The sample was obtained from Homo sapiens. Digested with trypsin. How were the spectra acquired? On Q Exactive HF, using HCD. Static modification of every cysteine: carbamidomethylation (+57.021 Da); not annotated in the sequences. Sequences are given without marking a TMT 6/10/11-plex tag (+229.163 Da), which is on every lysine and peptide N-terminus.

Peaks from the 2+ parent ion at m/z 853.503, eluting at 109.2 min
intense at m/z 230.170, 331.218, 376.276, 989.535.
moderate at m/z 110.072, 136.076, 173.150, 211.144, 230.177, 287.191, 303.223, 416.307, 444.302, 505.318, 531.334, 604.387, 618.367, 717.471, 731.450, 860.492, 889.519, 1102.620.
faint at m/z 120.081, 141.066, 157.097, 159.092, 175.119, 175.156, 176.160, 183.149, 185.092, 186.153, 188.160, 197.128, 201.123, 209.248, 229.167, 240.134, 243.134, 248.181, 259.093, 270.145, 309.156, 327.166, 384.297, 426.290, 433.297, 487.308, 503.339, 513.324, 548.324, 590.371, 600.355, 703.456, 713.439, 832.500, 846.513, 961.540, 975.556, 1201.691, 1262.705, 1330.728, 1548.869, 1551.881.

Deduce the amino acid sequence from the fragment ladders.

With m/z 853.503 and charge 2+, the precursor has a neutral mass of 1704.991 Da.

From a start of water plus a proton (19.018), the y ions read from the C-terminal end:
y1 376.276: +357.258 = K(+229.16)
y2 505.318: +129.042 = E
y3 604.387: +99.069 = V
y4 717.471: +113.084 = L/I
y5 846.513: +129.042 = E
y6 975.556: +129.043 = E
y 1262.705: +287.149 = a gap that may be M + R (this step gives no order)
Between the last y ion and the whole peptide (MH+): 443.29 = a gap that may be L/I + T, after taking off the terminal +229.16 (this step gives no order)

b series, read from the N-terminus, beginning at a proton (1.007):
b1 331.218: +330.211 = T with the terminal +229.16
b2 444.302: +113.084 = L/I
b3 531.334: +87.032 = S
b4 618.367: +87.033 = S
b5 731.450: +113.083 = L/I
b6 860.492: +129.042 = E
b7 989.535: +129.043 = E
b8 1102.620: +113.085 = L/I
b9 1201.691: +99.071 = V
b10 1330.728: +129.037 = E
Going from the last b ion to the whole peptide (MH+ minus water): 357.26 = K(+229.16)

Peptide match TISSLEEIVEK; calc. mass 1704.992 Da. The steps do not tell L from I, so the letters chosen there are not shown by the ladders.

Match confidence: secure, 99%
Peak identities: 376.28 (y1); 505.32 (y2); 604.39 (y3); 717.47 (y4); 846.51 (y5); 975.56 (y6); 1262.71 (y9); 331.22 (b1); 444.30 (b2); 531.33 (b3); 618.37 (b4); 731.45 (b5); 860.49 (b6); 989.54 (b7); 1102.62 (b8); 1201.69 (b9); 1330.73 (b10); 487.31 (y2-H2O); 426.29 (b2-H2O); 513.32 (b3-H2O); 600.36 (b4-H2O); 713.44 (b5-H2O); 303.22 (a1); 416.31 (a2); 503.34 (a3); 590.37 (a4); 703.46 (a5); 832.50 (a6); 961.54 (a7); 201.12 (internal-IS); 243.13 (internal-LE); 259.09 (internal-EE); 230.17 (cleaved tag)